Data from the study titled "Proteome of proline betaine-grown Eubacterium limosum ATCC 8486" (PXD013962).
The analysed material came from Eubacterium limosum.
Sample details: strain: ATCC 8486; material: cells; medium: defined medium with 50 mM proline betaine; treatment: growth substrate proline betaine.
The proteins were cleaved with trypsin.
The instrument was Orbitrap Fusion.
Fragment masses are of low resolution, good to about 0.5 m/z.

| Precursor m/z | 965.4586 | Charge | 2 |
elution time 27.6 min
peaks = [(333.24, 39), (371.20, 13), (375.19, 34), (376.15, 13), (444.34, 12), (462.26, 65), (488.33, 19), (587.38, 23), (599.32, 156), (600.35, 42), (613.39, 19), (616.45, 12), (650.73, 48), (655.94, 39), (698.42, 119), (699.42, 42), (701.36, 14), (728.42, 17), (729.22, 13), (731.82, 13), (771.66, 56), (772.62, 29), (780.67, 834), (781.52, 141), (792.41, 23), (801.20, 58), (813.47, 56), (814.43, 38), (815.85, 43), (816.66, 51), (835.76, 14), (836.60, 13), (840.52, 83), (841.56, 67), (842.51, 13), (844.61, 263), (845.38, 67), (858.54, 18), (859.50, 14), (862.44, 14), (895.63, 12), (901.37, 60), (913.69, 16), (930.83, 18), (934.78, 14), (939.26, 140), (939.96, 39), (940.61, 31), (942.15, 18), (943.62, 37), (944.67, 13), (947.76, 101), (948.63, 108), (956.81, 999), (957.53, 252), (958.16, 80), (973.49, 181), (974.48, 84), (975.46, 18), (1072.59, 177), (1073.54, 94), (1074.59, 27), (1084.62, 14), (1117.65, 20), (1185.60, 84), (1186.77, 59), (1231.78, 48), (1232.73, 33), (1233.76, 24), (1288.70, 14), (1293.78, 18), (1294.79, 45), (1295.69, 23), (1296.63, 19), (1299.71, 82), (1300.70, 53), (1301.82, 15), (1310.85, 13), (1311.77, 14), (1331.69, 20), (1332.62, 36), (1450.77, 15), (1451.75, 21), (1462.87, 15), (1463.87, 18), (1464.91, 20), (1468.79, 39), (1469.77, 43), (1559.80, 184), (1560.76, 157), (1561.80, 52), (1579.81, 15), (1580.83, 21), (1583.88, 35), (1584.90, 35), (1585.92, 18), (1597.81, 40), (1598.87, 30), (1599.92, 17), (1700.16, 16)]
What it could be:
  EIGAPYNLVC[Carbamidomethyl]DVHETGR, firm, 99%
Mods: carbamidomethylation on C10 | Backbone bonds with an ion: 12 of 16 | Organism: Eubacterium limosum | Precursor neutral mass: 1928.903 Da | Order not shown by the fragments: E1-I2, P5-Y6, T15-R17
Explained peaks: 333.24 [y3], 462.26 [y4], 599.32 [y5], 600.35 [y5 13C], 698.42 [y6], 699.42 [y6 13C], 780.67 [y13²⁺], 813.47 [y7], 814.43 [y7 13C], 815.85 [y14²⁺], 840.52 [b8-H2O], 844.61 [y15²⁺], 858.54 [b8], 940.61 [b9-NH3], 956.81 [precursor-H2O²⁺], 957.53 [b9], 973.49 [y8], 974.48 [y8 13C], 1072.59 [y9], 1073.54 [y9 13C], 1117.65 [b10], 1185.60 [y10], 1186.77 [y10 13C], 1299.71 [y11], 1300.70 [y11 13C], 1331.69 [b12], 1451.75 [b13-NH3], 1468.79 [b13], 1469.77 [b13 13C], 1559.80 [y13], 1560.76 [y13 13C], 1580.83 [b14-NH3], 1597.81 [b14], 1598.87 [b14 13C]